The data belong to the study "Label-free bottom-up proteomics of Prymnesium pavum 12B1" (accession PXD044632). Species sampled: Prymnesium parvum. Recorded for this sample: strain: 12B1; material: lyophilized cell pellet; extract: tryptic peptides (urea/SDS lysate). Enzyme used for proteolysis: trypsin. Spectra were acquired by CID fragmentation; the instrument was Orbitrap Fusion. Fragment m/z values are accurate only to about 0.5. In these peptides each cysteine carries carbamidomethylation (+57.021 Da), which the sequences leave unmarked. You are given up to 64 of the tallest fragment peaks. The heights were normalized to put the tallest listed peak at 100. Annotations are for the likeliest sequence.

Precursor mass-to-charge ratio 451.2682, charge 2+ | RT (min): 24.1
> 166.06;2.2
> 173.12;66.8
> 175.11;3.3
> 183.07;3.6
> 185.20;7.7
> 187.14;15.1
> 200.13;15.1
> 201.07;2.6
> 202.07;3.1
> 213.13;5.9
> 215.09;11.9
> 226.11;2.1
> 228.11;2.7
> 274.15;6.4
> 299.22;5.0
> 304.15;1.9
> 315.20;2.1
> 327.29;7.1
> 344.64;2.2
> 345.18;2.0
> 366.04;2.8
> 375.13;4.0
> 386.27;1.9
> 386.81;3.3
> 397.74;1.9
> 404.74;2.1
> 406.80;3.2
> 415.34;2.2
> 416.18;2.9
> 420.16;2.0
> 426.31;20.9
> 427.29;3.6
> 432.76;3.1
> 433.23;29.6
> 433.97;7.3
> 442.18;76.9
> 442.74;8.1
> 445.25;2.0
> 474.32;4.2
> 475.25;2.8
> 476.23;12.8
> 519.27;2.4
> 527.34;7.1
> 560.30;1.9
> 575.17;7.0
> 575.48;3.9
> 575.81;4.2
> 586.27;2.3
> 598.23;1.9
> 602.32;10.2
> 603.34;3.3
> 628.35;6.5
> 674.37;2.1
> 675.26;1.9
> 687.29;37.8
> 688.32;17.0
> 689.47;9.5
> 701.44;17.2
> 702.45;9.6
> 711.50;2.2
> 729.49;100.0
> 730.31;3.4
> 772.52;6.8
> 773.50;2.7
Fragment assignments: y2 +PG 173.12, y3 +T 274.15, y4 +T 375.13, y5 +T 476.23, y7 +VV 674.37, b2 +KV 228.11, b3 +V 327.29, b4 +V 426.31, b5 +T 527.34, b6 +T 628.35, b7 +T 729.49, b7-H2O 711.50, a2 200.13, a3 299.22, a7 701.44, precursor-H2O++ 442.18, b4 M+1 427.29, b7 M+1 730.31
Top hit: KVVVTTTPG
Est. probability: 99%
Next best: none
Chemical formula: C40H72N10O13
Calculated mass: 900.5280 Da
Intensity explained: 57%
Order taken from the database: K1-V2, P8-G9